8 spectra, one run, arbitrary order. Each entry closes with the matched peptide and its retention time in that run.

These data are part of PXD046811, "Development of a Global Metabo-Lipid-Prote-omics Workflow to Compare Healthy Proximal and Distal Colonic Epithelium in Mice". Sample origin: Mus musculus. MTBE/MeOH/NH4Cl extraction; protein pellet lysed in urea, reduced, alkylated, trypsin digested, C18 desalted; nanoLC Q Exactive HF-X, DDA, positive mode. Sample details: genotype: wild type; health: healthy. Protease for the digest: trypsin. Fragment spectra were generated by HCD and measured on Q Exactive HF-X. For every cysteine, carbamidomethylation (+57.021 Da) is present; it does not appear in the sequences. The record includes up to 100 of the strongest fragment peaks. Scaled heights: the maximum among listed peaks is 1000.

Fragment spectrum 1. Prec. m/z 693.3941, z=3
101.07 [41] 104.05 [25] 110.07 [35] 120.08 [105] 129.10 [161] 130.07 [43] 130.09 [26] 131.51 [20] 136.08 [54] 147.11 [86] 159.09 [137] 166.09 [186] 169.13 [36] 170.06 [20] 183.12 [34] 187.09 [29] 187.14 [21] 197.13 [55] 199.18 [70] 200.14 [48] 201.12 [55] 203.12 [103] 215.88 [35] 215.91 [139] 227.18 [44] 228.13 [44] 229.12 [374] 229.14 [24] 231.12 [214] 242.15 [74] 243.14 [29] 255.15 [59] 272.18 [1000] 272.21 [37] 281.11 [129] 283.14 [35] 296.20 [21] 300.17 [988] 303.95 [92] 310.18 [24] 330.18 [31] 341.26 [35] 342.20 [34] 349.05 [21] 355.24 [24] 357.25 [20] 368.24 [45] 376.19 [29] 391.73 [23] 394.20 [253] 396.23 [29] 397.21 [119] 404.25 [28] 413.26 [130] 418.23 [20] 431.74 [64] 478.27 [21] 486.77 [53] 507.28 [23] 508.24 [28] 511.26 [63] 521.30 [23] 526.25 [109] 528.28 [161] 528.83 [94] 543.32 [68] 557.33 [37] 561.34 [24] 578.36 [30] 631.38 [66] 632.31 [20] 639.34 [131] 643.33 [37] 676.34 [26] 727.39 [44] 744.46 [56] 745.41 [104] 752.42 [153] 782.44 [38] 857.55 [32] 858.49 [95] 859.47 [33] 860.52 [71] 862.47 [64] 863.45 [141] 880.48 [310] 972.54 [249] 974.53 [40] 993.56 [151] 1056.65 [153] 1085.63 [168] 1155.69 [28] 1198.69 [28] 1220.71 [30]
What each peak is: 147.11: y1+; 310.18: y2+; 397.21: y3+; 526.25: y4+; 639.34: y5+; 752.42: y6+; 880.48: y7+; 993.56: y8+; 341.26: b3+; 557.33: b5+; 745.41: b7+; 858.49: b8+; 972.54: b9+; 486.77: b9++; 1085.63: b10+; 543.32: b10++; 1198.69: b11+; 129.10: y1-H2O+; 130.09: y1-NH3+; 508.24: y4-H2O+; 862.47: y7-H2O+; 863.45: y7-NH3+; 431.74: y7-H2O++; 727.39: b7-H2O+; 355.24: int(LIQ); 101.07: Imm-Q; 136.08: Imm-Y
Likeliest peptide: KVITDSTLNLIQLLESYK, 99%
tR = 115.7 min

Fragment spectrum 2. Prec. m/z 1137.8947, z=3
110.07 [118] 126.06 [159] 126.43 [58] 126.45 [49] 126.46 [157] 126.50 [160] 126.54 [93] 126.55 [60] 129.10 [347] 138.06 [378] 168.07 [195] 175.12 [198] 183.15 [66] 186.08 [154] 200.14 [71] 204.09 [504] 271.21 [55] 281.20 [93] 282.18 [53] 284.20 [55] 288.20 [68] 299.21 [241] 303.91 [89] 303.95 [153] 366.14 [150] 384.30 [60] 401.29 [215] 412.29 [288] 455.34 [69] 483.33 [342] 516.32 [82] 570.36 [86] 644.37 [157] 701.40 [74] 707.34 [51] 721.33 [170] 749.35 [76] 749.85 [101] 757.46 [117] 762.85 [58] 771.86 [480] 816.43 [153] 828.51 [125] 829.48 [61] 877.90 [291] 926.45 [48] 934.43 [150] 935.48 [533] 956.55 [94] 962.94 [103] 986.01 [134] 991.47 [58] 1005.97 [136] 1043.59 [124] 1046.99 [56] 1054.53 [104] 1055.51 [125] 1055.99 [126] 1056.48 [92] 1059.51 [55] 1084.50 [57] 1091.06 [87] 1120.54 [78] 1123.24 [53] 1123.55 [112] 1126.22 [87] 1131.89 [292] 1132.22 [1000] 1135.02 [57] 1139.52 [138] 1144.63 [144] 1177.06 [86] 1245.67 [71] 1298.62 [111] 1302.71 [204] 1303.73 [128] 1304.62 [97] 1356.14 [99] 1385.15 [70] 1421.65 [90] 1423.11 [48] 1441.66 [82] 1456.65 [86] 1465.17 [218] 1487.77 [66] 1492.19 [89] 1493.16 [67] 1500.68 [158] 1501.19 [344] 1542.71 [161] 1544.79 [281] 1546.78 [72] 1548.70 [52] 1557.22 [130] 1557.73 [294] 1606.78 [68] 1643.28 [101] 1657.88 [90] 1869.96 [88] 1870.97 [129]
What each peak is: 175.12: y1+; 288.20: y2+; 401.29: y3+; 516.32: y4+; 644.37: y5+; 757.46: y6+; 828.51: y7+; 956.55: y8+; 1043.59: y9+; 1144.63: y10+; 1245.67: y11+; 1302.71: y12+; 1487.77: y14+; 1544.79: y15+; 1657.88: y16+; 1869.96: y18+; 935.48: y18++; 986.01: y19++; 1054.53: y20++; 1177.06: y22++; 1298.62: y24++; 1356.14: y25++; 1421.65: y26++; 1465.17: y27++; 1500.68: y28++; 1557.22: y29++; 1606.78: y30++; 200.14: b2+; 299.21: b3+; 412.29: b4+; 483.33: b5+; 570.36: b6+; 701.40: b7+; 816.43: b8+; 1059.51: b10+; 1304.62: b12+; 1441.66: b13+; 721.33: b13++; 1542.71: b14+; 771.86: b14++; 877.90: b16++; 934.43: b17++; 962.94: b18++; 991.47: b19++; 1055.51: b20++; 1456.65: y27-NH3++; 1492.19: y28-NH3++; 1548.70: y29-NH3++; 281.20: b3-H2O+; 282.18: b3-NH3+; 762.85: b14-H2O++; 1046.99: b20-NH3++; 271.21: a3+; 384.30: a4+; 455.34: a5+; 1131.89: parent-H2O+++; 1132.22: parent-NH3+++; 284.20: int(AVL); 110.07: Imm-H; 1501.19: y28++ isotope; 1557.73: y29++ isotope; 1870.97: y18+ isotope
Likeliest peptide: KAVLASMDNENMHTPDIGGQGTTSQAIQDIIR, 99%
tR = 89.1 min

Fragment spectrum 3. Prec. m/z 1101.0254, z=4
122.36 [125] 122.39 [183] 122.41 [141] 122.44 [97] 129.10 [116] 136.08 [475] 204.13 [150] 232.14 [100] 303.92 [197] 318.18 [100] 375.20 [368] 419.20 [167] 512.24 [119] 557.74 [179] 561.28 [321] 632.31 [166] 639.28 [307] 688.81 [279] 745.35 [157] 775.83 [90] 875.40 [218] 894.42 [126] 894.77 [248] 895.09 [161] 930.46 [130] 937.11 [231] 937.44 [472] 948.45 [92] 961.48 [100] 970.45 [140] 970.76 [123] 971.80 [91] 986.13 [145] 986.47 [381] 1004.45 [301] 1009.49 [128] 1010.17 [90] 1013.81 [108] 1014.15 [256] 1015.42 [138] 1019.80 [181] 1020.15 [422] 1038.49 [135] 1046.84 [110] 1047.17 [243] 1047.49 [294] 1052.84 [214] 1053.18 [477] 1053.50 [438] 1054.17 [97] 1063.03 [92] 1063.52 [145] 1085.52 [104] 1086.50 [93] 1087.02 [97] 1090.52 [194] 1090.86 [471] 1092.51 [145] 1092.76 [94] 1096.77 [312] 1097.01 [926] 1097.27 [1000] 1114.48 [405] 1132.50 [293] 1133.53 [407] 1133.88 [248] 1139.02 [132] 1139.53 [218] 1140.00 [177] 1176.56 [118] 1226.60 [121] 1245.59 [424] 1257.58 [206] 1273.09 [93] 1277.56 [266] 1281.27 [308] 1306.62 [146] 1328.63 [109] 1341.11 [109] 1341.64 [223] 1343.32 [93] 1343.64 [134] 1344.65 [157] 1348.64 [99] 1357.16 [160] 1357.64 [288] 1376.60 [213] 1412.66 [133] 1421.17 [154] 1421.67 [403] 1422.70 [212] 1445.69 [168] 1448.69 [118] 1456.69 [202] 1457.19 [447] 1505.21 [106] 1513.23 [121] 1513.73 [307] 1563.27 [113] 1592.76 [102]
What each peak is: 204.13: y2+; 318.18: y3+; 375.20: y4+; 561.28: y5+; 632.31: y6+; 875.40: y8+; 1004.45: y9+; 1132.50: y10+; 1245.59: y11+; 1344.65: y12+; 1445.69: y13+; 1592.76: y14+; 1063.03: y19++; 1226.60: y22++; 1306.62: y23++; 1357.16: y24++; 1421.17: y25++; 1456.69: y26++; 1513.23: y27++; 419.20: b3+; 1015.42: b8+; 1114.48: b9+; 557.74: b9++; 1277.56: b10+; 639.28: b10++; 1376.60: b11+; 688.81: b11++; 745.35: b12++; 1139.02: b19++; 1341.11: b23++; 894.42: b23+++; 937.11: b24+++; 986.13: b25+++; 1019.80: b26+++; 1052.84: b27+++; 1090.52: b28+++; 129.10: y1-H2O+; 1348.64: y24-NH3++; 1412.66: y25-NH3++; 1096.77: parent-NH3++++; 136.08: Imm-Y; 937.44: b24+++ isotope; 986.47: b25+++ isotope; 1053.18: b27+++ isotope; 1090.86: b28+++ isotope; 1421.67: y25++ isotope; 1457.19: y26++ isotope; 1513.73: y27++ isotope
Likeliest peptide: RFDFMGTCVYVLAQTCGNRPGLHQFTVLQENEAWGNGK, 99%
tR = 101.5 min

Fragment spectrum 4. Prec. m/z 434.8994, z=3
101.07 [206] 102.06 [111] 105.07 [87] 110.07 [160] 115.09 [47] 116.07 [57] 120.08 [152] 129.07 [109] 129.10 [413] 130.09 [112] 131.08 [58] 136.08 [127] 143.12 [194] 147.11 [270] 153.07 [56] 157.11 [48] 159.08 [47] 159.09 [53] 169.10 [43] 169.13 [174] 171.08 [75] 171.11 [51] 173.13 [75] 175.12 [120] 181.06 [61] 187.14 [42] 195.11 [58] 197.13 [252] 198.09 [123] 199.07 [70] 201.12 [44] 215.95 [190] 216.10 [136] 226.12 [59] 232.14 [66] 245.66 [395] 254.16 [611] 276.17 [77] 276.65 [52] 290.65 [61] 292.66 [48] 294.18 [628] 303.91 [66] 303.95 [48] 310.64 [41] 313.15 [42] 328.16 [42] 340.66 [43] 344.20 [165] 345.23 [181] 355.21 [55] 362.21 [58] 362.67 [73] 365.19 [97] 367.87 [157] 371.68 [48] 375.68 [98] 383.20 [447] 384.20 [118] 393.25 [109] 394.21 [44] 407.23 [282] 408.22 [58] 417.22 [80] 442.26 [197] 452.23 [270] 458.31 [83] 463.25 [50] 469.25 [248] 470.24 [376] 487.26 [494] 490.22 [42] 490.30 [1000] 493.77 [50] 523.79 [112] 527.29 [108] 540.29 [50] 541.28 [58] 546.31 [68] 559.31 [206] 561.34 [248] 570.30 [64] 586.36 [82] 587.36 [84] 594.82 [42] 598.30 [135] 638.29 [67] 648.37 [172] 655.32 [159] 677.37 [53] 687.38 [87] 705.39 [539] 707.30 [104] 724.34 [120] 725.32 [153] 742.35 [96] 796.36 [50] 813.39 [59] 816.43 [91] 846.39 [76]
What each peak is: 147.11: y1+; 294.18: y2+; 393.25: y3+; 197.13: y3++; 490.30: y4+; 245.66: y4++; 561.34: y5+; 648.37: y6+; 705.39: y7+; 254.16: b2+; 383.20: b3+; 470.24: b4+; 598.30: b5+; 655.32: b6+; 328.16: b6++; 742.35: b7+; 371.68: b7++; 813.39: b8+; 129.10: y1-H2O+; 130.09: y1-NH3+; 276.17: y2-H2O+; 687.38: y7-H2O+; 344.20: y7-H2O++; 816.43: y8-NH3+; 408.22: y8-H2O++; 365.19: b3-H2O+; 452.23: b4-H2O+; 290.65: b5-H2O++; 638.29: b6-NH3+; 724.34: b7-H2O+; 725.32: b7-NH3+; 362.67: b7-H2O++; 796.36: b8-NH3+; 355.21: a3+; 570.30: a5+; 131.08: int(SA-CO); 159.08: int(SA); 169.10: int(AP); 198.09: int(SQ-H2O); 216.10: int(SQ); 313.15: int(GSAP); 101.07: Imm-Q; 102.06: Imm-E; 120.08: Imm-F
Likeliest peptide: RPESQGSAPVFK, 99%
tR = 35.7 min

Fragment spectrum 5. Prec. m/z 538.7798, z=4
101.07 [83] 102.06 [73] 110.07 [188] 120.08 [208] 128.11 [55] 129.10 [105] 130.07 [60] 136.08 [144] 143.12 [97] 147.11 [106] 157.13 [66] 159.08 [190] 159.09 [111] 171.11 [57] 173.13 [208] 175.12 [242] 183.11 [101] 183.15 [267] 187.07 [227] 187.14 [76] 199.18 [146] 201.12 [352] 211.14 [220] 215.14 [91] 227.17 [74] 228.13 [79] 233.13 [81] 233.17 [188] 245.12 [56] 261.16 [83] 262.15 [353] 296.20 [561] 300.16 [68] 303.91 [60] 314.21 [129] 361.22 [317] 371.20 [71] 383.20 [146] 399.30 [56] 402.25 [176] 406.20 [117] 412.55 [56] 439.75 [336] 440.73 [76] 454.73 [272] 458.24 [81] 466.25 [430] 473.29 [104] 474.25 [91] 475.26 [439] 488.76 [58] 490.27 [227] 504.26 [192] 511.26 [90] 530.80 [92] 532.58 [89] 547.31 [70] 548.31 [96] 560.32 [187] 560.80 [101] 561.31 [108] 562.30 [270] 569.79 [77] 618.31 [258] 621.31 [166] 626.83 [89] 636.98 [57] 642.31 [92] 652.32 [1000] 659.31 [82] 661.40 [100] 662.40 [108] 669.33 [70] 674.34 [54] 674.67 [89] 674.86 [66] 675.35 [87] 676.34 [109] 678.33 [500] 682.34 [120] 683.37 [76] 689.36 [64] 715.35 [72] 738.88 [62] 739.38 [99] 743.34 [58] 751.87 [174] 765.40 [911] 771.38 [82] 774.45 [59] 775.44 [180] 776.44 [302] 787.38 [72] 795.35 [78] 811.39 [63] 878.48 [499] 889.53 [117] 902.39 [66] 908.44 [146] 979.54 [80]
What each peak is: 175.12: y1+; 262.15: y2+; 361.22: y3+; 475.26: y4+; 562.30: y5+; 676.34: y6+; 211.14: b2+; 771.38: b6+; 511.26: b8++; 560.80: b9++; 674.86: b11++; 738.88: b12++; 245.12: y2-NH3+; 458.24: y4-NH3+; 659.31: y6-NH3+; 902.39: y8-NH3+; 183.15: a2+; 811.39: int(PYHYIH); 101.07: Imm-Q; 110.07: Imm-H; 136.08: Imm-Y
Likeliest peptide: IPPYHYIHVLDQNSNVSR, 95%
Looks chimeric with: QTWGHEWESAGLGR/3 at m/z 538.59, with 402.25: y4+; 473.29: y5+; 560.32: y6+; 689.36: y7+
tR = 66.9 min

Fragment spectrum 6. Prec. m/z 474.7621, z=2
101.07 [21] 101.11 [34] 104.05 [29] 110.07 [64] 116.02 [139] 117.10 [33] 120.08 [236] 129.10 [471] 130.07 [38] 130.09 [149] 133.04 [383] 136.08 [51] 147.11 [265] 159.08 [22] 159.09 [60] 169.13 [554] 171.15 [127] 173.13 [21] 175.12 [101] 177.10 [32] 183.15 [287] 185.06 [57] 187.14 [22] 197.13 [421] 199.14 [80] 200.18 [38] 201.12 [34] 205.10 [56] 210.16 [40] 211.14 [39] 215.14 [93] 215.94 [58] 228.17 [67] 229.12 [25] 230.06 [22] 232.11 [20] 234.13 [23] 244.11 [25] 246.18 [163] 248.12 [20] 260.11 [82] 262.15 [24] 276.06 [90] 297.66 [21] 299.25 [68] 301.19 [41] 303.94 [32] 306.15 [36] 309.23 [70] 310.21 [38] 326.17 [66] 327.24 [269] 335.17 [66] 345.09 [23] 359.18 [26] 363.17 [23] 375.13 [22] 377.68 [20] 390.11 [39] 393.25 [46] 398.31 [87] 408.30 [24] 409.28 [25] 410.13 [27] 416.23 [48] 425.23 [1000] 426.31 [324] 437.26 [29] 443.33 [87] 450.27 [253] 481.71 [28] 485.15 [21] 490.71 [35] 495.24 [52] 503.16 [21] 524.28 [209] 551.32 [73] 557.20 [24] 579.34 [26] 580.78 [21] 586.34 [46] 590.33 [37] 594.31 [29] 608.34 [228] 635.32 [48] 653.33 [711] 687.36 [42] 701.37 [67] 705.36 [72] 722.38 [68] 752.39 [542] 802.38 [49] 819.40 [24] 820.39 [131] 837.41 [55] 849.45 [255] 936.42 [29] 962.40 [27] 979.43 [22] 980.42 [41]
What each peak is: 175.12: y1+; 524.28: y4+; 653.33: y5+; 752.39: y6+; 849.45: y7+; 425.23: y7++; 197.13: b2+; 635.32: y5-H2O+; 416.23: y7-H2O++; 169.13: a2+; 326.17: int(PVE); 136.08: Imm-Y
Likeliest peptide: VPVESYVR, 99%
Looks chimeric with: KVVVCDNGTGFVK/3 at m/z 474.92, with 147.11: y1+; 228.17: b2+; 246.18: y2+; 327.24: b3+; 393.25: y3+; 426.31: b4+; 450.27: y4+; 551.32: y5+; 586.34: b5+; 608.34: y6+; 701.37: b6+; 722.38: y7+; 837.41: y8+
tR = 48.9 min

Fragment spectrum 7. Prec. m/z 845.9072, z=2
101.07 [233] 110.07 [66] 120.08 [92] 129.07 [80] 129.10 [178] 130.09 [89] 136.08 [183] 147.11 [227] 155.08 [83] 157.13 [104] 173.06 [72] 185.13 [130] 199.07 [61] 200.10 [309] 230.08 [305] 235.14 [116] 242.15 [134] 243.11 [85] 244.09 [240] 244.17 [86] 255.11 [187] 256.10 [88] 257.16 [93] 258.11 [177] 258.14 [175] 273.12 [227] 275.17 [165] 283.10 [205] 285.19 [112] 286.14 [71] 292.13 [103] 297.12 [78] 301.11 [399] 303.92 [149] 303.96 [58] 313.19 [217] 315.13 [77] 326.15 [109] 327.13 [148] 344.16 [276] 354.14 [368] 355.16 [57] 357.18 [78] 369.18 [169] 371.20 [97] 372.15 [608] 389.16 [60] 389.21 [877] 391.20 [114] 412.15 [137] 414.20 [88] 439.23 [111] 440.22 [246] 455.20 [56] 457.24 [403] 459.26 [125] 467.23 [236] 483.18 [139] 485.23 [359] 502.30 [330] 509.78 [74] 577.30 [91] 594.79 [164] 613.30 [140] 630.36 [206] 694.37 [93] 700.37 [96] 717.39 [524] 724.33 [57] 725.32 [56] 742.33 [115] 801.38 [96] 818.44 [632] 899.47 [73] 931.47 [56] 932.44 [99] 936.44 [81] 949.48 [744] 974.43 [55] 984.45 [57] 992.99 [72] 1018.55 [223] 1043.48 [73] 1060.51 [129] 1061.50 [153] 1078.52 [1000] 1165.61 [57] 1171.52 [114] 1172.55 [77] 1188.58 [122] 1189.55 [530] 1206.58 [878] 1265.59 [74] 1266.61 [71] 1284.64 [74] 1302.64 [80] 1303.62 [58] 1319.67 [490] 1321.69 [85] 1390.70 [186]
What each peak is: 147.11: y1+; 275.17: y2+; 389.21: y3+; 502.30: y4+; 630.36: y5+; 717.39: y6+; 818.44: y7+; 949.48: y8+; 1078.52: y9+; 1206.58: y10+; 1319.67: y11+; 1390.70: y12+; 173.06: b2+; 230.08: b3+; 301.11: b4+; 372.15: b5+; 485.23: b6+; 613.30: b7+; 742.33: b8+; 974.43: b10+; 129.10: y1-H2O+; 130.09: y1-NH3+; 257.16: y2-H2O+; 700.37: y6-NH3+; 931.47: y8-H2O+; 932.44: y8-NH3+; 1060.51: y9-H2O+; 1061.50: y9-NH3+; 1188.58: y10-H2O+; 1189.55: y10-NH3+; 594.79: y10-H2O++; 1302.64: y11-NH3+; 283.10: b4-H2O+; 354.14: b5-H2O+; 467.23: b6-H2O+; 724.33: b8-H2O+; 725.32: b8-NH3+; 273.12: a4+; 344.16: a5+; 457.24: a6+; 129.07: int(GA); 157.13: int(AL-CO); 185.13: int(AL); 200.10: int(GAA); 242.15: int(LQ); 243.11: int(NQ); 244.09: int(DGA); 258.11: int(QE); 313.19: int(ALQ); 101.07: Imm-Q
Likeliest peptide: GDGAALQEMTSQINQK, 99%
tR = 70.2 min

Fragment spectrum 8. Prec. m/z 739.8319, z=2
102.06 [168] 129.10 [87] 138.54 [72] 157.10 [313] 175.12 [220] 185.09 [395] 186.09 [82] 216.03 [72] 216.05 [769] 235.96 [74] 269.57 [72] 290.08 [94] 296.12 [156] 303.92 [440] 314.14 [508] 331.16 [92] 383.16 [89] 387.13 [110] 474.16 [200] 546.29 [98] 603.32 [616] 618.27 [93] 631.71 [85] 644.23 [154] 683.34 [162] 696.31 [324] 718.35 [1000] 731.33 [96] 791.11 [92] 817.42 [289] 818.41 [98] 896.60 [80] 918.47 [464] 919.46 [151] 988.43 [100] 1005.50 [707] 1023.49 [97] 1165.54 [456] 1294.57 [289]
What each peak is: 175.12: y1+; 603.32: y6+; 718.35: y7+; 817.42: y8+; 918.47: y9+; 1005.50: y10+; 1165.54: y11+; 1294.57: y12+; 696.31: y13++; 185.09: b2+; 314.14: b3+; 474.16: b4+; 296.12: b3-H2O+; 644.23: b6-H2O+; 157.10: a2+; 290.08: int(EC); 102.06: Imm-E; 186.09: b2+ isotope
Likeliest peptide: SPECSTVDGGSQVR, 99%
tR = 32.5 min